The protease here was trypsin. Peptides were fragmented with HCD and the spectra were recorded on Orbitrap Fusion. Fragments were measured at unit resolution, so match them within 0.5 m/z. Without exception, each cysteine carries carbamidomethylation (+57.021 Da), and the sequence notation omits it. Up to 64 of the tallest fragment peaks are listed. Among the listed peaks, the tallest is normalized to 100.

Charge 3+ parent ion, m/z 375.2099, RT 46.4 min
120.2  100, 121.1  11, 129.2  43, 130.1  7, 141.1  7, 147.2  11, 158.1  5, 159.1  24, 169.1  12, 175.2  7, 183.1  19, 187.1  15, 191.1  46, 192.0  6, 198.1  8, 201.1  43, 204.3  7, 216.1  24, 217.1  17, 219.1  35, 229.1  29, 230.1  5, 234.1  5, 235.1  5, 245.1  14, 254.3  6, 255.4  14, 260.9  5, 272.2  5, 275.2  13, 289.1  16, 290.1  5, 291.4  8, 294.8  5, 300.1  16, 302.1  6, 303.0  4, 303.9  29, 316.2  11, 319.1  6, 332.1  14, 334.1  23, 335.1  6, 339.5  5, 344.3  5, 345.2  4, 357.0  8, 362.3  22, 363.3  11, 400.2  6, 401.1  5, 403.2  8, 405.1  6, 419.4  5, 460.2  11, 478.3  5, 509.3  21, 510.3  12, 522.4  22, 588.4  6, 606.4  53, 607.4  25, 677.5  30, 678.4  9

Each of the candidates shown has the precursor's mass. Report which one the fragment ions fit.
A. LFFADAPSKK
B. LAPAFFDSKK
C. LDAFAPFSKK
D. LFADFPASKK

LDAFAPFSKK, labeled C. How many b and y ions match? 5 for A, 3 for B, 11 for C and 8 for D.

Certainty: 99%
Peak labels: [(147.2, "y1"), (275.2, "y2"), (362.3, "y3"), (509.3, "y4"), (255.4, "y4++"), (606.4, "y5"), (303.9, "y5++"), (677.5, "y6"), (339.5, "y6++"), (229.1, "b2"), (300.1, "b3"), (129.2, "y1-H2O"), (344.3, "y3-H2O"), (201.1, "a2"), (272.2, "a3"), (120.2, "immonium F"), (607.4, "y5 isotope"), (678.4, "y6 isotope")]